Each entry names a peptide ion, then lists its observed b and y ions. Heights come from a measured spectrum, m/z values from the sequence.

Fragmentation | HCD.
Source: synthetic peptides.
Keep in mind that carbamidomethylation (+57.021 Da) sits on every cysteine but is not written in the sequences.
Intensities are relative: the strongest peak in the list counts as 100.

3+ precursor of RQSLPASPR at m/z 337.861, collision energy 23
175.119 2 y1
186.603 1 b3 2+
243.145 1 b4 2+
264.150 73 y5 2+
272.172 4 y2
285.167 10 b2
291.672 2 b5 2+
359.204 16 y3
372.199 70 b3
430.241 27 y4
485.283 52 b4
527.294 100 y5
653.373 1 b6

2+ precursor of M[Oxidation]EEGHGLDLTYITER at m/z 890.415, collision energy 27
175.119 40 y1
277.085 31 b2
304.162 16 y2
405.209 59 y3
406.128 26 b3
463.149 12 b4
518.293 31 y4
600.208 69 b5
657.230 21 b6
659.344 33 y11 2+
681.357 24 y5
687.854 22 y12 2+
752.376 11 y13 2+
770.314 27 b7
782.404 32 y6
885.341 37 b8
895.488 59 y7
1010.515 44 y8
1123.599 25 y9
1180.621 100 y10
1374.701 21 y12

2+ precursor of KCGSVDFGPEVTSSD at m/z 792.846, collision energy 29
134.045 11 y1
221.077 100 y2
289.133 8 b2
308.109 40 y3
346.154 3 b3
409.157 36 y4
426.189 5 b8 2+
433.186 7 b4
474.716 12 b9 2+
508.225 10 y5
532.255 28 b5
539.237 45 b10 2+
588.771 19 b11 2+
637.268 1 y6
639.295 26 b12 2+
647.282 38 b6
682.811 4 b13 2+
734.320 14 y7
791.342 16 y8
794.350 44 b7
851.372 54 b8
938.410 5 y9
948.424 2 b9
1053.437 1 y10
1077.467 67 b10
1176.535 51 b11
1277.583 18 b12
1364.615 2 b13

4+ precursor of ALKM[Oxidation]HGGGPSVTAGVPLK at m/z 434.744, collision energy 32
147.113 20 y1
179.128 1 y3 2+
185.128 11 b2
260.197 11 y2
343.216 3 y7 2+
357.250 100 y3
384.695 13 b8 2+
433.221 3 b9 2+
456.318 5 y4
476.737 35 b10 2+
513.340 38 y5
526.271 8 b11 2+
576.795 2 b12 2+
584.377 32 y6
597.318 3 b5
685.424 20 y7
952.467 2 b10

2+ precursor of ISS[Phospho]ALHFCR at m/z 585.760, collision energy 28
175.119 12 y1
201.123 10 b2
310.142 31 y4 2+
335.150 18 y2
366.684 9 y5 2+
368.122 5 b3
402.203 25 y6 2+
439.159 5 b4
482.218 58 y3
485.702 23 y7 2+
529.218 28 y8 2+
552.243 2 b5
619.277 100 y4
689.302 8 b6
732.361 32 y5
803.398 42 y6
836.370 3 b7
970.396 8 y7
996.401 2 b8
1057.428 4 y8

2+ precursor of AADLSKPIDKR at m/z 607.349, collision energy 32
143.081 6 b2
175.119 17 y1
258.108 39 b3
303.214 100 y2
371.193 8 b4
378.740 2 y6 2+
422.256 3 y7 2+
458.225 16 b5
478.798 16 y8 2+
536.311 12 y9 2+
571.830 6 y10 2+
586.320 5 b6
628.378 59 y5
756.473 16 y6
843.505 30 y7
911.483 31 b9
956.589 5 y8
1039.578 3 b10
1071.616 5 y9

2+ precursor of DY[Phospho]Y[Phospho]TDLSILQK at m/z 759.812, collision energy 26
147.113 78 y1
275.171 40 y2
359.064 67 b2
388.255 67 y3
501.340 21 y4
588.372 100 y5
602.094 49 b3
701.456 17 y6
703.141 14 b4
816.483 49 y7
818.168 37 b5
917.530 59 y8
931.252 17 b6
1160.560 67 y9

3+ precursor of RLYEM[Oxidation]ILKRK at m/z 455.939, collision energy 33
147.113 5 y1
270.192 17 b2
272.700 14 y4 2+
281.653 4 b4 2+
303.214 27 y2
329.242 6 y5 2+
355.171 9 b5 2+
402.760 3 y6 2+
431.309 58 y3
433.256 54 b3
544.393 92 y4
562.298 100 b4
657.477 32 y5
709.334 29 b5
804.512 2 y6
822.418 8 b6
933.555 2 y7

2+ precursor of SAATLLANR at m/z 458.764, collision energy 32
159.076 98 b2
175.119 15 y1
230.114 30 b3
289.162 10 y2
293.687 4 y5 2+
331.161 14 b4
344.211 2 y6 2+
360.199 62 y3
444.245 3 b5
473.283 100 y4
586.367 55 y5
687.415 50 y6
758.452 46 y7
829.489 2 y8

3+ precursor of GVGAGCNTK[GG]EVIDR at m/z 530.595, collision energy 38
157.097 41 b2
175.119 64 y1
214.119 24 b3
290.146 39 y2
403.230 58 y3
437.243 3 y6 2+
487.767 8 y7 2+
502.298 64 y4
624.804 7 y9 2+
631.341 100 y5
653.314 7 y10 2+
688.833 4 y11 2+
717.344 4 y12 2+
873.479 41 y6
974.527 46 y7
1088.569 48 y8
1248.600 4 y9
1305.622 5 y10

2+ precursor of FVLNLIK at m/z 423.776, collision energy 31
147.113 17 y1
247.144 21 b2
260.197 25 y2
360.228 1 b3
373.281 14 y3
474.271 3 b4
487.324 17 y4
587.355 2 b5
600.408 100 y5
699.476 25 y6

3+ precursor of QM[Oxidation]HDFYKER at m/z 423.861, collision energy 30
175.119 35 y1
216.632 6 y3 2+
276.101 1 b2
298.164 17 y4 2+
304.162 49 y2
371.698 47 y5 2+
429.211 29 y6 2+
432.257 100 y3
497.741 52 y7 2+
528.187 2 b4
571.258 4 y8 2+
595.320 52 y4
742.388 16 y5
857.415 17 y6